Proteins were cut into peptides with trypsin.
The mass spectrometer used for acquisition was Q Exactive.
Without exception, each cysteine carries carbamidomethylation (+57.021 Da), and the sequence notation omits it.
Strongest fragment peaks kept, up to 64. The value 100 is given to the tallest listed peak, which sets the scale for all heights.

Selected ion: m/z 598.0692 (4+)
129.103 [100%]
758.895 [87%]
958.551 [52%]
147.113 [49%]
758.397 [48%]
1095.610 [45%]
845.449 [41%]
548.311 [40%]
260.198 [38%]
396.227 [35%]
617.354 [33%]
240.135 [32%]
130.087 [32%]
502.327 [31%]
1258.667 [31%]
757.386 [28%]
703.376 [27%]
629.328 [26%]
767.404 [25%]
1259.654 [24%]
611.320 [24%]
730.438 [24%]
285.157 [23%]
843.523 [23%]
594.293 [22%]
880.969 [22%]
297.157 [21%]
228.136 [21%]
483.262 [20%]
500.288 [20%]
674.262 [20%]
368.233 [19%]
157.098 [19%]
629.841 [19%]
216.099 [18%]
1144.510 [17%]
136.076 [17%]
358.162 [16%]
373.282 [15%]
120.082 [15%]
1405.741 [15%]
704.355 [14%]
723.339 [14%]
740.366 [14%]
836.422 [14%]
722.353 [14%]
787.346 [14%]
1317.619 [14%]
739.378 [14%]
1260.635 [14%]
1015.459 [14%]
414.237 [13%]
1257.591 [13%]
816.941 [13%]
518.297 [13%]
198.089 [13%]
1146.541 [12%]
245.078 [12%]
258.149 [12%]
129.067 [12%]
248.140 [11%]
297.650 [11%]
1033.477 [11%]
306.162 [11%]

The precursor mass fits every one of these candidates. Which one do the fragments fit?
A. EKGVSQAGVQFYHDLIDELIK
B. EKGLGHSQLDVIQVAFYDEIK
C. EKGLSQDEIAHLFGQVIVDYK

A. Counting the matched b and y ions gives 22 for A, 6 for B and 2 for C.

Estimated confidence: very high, 99%
Interpreted peaks: {"y1": 147.113, "y2": 260.198, "y3": 373.282, "y4": 502.327, "y5": 617.354, "y6": 730.438, "y7": 843.523, "y8": 958.551, "y9": 1095.610, "y9++": 548.311, "y10": 1258.667, "y10++": 629.841, "y11": 1405.741, "y11++": 703.376, "y12++": 767.404, "y13++": 816.941, "y14++": 845.449, "y15++": 880.969, "b2": 258.149, "b4": 414.237, "b6": 629.328, "b8": 757.386, "y1-H2O": 129.103, "y1-NH3": 130.087, "y12-H2O++": 758.397, "y12-NH3++": 758.895, "b2-H2O": 240.135, "b3-H2O": 297.157, "b4-H2O": 396.227, "b5-H2O": 483.262, "b6-H2O": 611.320, "b6-H2O++": 306.162, "b8-H2O": 739.378, "b8-NH3": 740.366, "AG internal": 129.067, "GV internal": 157.098, "SQ-H2O internal": 198.089, "SQ internal": 216.099, "VQ internal": 228.136, "DE internal": 245.078, "GVQ internal": 285.157, "IDE internal": 358.162, "F immonium": 120.082, "Y immonium": 136.076}